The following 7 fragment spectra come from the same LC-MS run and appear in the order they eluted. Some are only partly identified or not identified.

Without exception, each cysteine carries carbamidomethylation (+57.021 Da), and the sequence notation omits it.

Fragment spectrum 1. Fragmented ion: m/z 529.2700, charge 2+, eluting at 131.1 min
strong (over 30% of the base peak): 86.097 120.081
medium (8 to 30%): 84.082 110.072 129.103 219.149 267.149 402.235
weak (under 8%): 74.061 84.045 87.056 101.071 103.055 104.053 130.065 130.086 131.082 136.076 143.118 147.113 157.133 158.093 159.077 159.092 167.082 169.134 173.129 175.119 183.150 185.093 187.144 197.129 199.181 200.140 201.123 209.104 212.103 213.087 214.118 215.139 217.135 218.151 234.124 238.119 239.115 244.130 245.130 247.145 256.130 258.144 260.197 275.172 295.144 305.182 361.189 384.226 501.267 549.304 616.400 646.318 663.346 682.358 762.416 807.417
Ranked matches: {"FFVNFPSAK with an M+1 precursor": "90%"}
Protein: Cytoglobin (CYGB, Q8WWM9)
Position in protein: 49-57
Order taken from the database: none
Ion assignments: 84.082 -> imm K-NH3, 87.056 -> imm N, 120.081 -> imm F, 129.103 -> y1-H2O+, 130.086 -> y1-NH3+, 131.082 -> SA-CO internal, 147.113 -> y1+, 159.077 -> SA internal, 167.082 -> PS-H2O internal, 185.093 -> PS internal, 200.140 -> y2-H2O+, 201.123 -> y2-NH3+, 214.118 -> VN internal, 217.135 -> FP-CO internal, 218.151 -> y2+, 219.149 -> FV-CO internal, 238.119 -> PSA-H2O internal, 245.130 -> FP internal, 247.145 -> FV internal, 256.130 -> PSA internal, 267.149 -> a2+, 295.144 -> b2+, 305.182 -> y3+, 361.189 -> FVN internal, 384.226 -> y4-H2O+, 402.235 -> y4+, 549.304 -> y5+, 646.318 -> y6-NH3+, 663.346 -> y6+, 762.416 -> y7+

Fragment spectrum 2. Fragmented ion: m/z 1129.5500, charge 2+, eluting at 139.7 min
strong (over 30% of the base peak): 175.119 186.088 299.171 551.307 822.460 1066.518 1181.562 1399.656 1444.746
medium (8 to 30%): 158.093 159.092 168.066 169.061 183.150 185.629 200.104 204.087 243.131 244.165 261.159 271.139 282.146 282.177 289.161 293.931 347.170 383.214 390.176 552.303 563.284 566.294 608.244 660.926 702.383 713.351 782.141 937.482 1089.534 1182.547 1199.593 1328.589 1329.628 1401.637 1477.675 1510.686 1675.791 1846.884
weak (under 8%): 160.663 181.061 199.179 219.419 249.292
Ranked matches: {"GQIIGNFQAFDEDTGLPAHAR with an M+1 precursor": "40%", "GQIIGN(+0.98)FQAFDEDTGLPAHAR": "25%", "GQIIGNFQ(+0.98)AFDEDTGLPAHAR": "25%"}
Protein: Desmoglein-2 (DSG2, Q14126)
Position in protein: 407-427
Ion assignments (first sequence): 158.093 -> a2+, 169.061 -> b2-NH3+, 175.119 -> y1+, 186.088 -> b2+, 200.104 -> QA internal, 282.146 -> b3-NH3+, 299.171 -> b3+, 347.170 -> FQA internal, 383.214 -> y3+, 390.176 -> NFQ internal, 551.307 -> y5+, 566.294 -> b6-NH3+, 713.351 -> b7-NH3+, 822.460 -> y8+, 937.482 -> y9+, 1066.518 -> y10+, 1181.562 -> y11+, 1399.656 -> y13+, 1510.686 -> y14-NH3+

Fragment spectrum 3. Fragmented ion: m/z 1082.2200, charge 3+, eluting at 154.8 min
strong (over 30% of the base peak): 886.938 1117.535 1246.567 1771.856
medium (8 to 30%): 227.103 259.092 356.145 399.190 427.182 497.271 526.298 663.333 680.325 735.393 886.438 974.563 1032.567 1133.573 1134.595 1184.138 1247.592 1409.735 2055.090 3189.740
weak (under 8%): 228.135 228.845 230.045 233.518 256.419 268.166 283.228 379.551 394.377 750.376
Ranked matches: {"APEEPNIQVNPLGIPVNSKEPEEVATCVGR with an M+1 precursor": "45%", "APEEPN(+0.98)IQVNPLGIPVNSKEPEEVATCVGR": "5%"}
Ion assignments (first sequence): 227.103 -> PE internal, 228.135 -> NI internal, 259.092 -> EE internal, 268.166 -> PLG internal, 356.145 -> PEE internal, 399.190 -> a4+, 427.182 -> b4+, 526.298 -> PVNSK internal, 663.333 -> y6+, 680.325 -> PEEPNI internal, 886.438 -> y16++, 886.938 -> y16++ iso1, 1117.535 -> y10+, 1133.573 -> y21++, 1246.567 -> y11+, 1771.856 -> y16+, 2055.090 -> y19+

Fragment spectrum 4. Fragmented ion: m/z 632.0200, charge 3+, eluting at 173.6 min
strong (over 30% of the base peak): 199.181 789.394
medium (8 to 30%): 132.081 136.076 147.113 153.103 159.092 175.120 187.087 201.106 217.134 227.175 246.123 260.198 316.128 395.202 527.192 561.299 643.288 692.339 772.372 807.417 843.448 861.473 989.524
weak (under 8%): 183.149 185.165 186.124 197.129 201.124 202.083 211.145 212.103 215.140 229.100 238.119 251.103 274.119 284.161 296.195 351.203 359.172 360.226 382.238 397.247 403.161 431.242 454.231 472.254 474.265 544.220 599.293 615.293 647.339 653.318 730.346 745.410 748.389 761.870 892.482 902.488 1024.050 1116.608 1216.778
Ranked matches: {"LIYSTSITLLPMSNNVK": "99%"}
Protein: NADH-ubiquinone oxidoreductase chain 2 (MT-ND2, P03891)
Position in protein: 296-312
Order taken from the database: Y3-I7, T8-L9, N15-V16
Ion assignments: 136.076 -> imm Y, 147.113 -> y1+, 183.149 -> LP-CO internal, 197.129 -> IT-H2O internal, 199.181 -> a2+, 201.106 -> PM-CO internal, 201.124 -> SI internal, 202.083 -> SN internal, 211.145 -> LP internal, 215.140 -> IT internal, 227.175 -> b2+, 229.100 -> PM internal, 251.103 -> YS internal, 316.128 -> SNN internal, 360.226 -> y3+, 395.202 -> y7++, 474.265 -> y4+, 544.220 -> PMSNN internal, 561.299 -> y5+, 643.288 -> PMSNNV internal, 647.339 -> b6-H2O+, 692.339 -> y6+, 772.372 -> y7-NH3+, 789.394 -> y7+, 861.473 -> b8-H2O+, 902.488 -> y8+, 1116.608 -> y10+

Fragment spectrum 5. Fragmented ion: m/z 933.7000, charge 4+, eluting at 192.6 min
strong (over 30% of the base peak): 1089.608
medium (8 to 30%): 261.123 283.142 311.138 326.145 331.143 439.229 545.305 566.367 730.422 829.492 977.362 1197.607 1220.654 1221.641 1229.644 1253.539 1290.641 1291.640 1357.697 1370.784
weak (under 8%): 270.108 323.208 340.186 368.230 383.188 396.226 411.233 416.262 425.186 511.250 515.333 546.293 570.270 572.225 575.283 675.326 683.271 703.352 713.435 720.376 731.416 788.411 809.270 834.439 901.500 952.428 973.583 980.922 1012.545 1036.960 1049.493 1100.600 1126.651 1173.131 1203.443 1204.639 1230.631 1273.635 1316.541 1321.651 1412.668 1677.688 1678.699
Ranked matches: {"YFNPTGAHASGCIGEDPQGIPNNLMPYVSQVAIGR with an M+1 precursor": "80%"}
Ion assignments: 283.142 -> a2+, 311.138 -> b2+, 326.145 -> PNN internal, 331.143 -> GCI internal, 396.226 -> PQGI internal, 416.262 -> y4+, 425.186 -> b3+, 439.229 -> IPNN internal, 515.333 -> y5+, 545.305 -> y10++, 570.270 -> PNNLM internal, 575.283 -> PYVSQ internal, 730.422 -> y7+, 829.492 -> y8+, 1036.960 -> b20++, 1089.608 -> y10+, 1220.654 -> y11+, 1677.688 -> b16+, 1678.699 -> b16+ iso1

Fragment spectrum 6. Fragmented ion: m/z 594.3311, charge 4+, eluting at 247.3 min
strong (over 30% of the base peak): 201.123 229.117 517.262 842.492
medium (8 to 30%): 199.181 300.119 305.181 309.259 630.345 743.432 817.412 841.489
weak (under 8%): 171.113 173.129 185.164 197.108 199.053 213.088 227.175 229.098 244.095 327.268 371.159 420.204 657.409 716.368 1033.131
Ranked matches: {"DIVTNNGVIHLIDQVLIPDSAK": "90%"}
Protein: Periostin (POSTN, Q15063)
Position in protein: 350-371
Order taken from the database: D1-I2, V3-Q14, S20-K22
Ion assignments: 199.181 -> LI-CO internal, 201.123 -> a2+, 213.088 -> PD internal, 227.175 -> LI internal, 229.117 -> b2+, 300.119 -> PDS internal, 305.181 -> y3+, 420.204 -> y4+, 517.262 -> y5+, 630.345 -> y6+, 743.432 -> y7+, 842.492 -> y8+

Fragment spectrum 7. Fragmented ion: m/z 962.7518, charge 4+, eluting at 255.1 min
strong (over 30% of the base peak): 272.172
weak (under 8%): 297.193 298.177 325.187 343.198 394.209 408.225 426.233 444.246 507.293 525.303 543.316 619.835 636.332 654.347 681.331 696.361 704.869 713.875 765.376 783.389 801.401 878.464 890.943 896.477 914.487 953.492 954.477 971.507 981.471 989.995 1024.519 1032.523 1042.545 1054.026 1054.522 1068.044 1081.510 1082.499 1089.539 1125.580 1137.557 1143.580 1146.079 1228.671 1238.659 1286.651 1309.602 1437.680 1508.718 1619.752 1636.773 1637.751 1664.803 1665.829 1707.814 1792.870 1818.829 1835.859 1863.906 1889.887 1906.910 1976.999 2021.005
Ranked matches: {"AGTLTVEELGATLTSLLAQAQ(+0.98)AQARAEAEAGSPRPDPR": "45%", "AGTLTVEELGATLTSLLAQAQAQ(+0.98)ARAEAEAGSPRPDPR": "40%"}
The site of the modification is ambiguous.
Protein: Epiplakin (EPPK1, P58107)
Ion assignments (first sequence): 272.172 -> y2+, 325.187 -> b4-H2O+, 343.198 -> b4+, 426.233 -> b5-H2O+, 444.246 -> b5+, 525.303 -> b6-H2O+, 543.316 -> b6+, 654.347 -> b7-H2O+, 783.389 -> b8-H2O+, 801.401 -> b8+, 896.477 -> b9-H2O+, 914.487 -> b9+, 953.492 -> b10-H2O+, 954.477 -> y18++, 971.507 -> b10+, 981.471 -> y19-NH3++, 989.995 -> y19++, 1042.545 -> b11+, 1054.026 -> y20++, 1054.522 -> y20++ iso1, 1089.539 -> y21++, 1125.580 -> b12-H2O+, 1137.557 -> y22-NH3++, 1146.079 -> y22++, 1238.659 -> b13-H2O+

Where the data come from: The sample was taken from Homo sapiens. Recorded for this sample: material: colon mucosa biopsy (sigmoid); clinical group: healthy control; method: nanoLC C18, Q Exactive Plus, positive DDA, label-free. Digestion was done with trypsin. The method of fragmentation was HCD.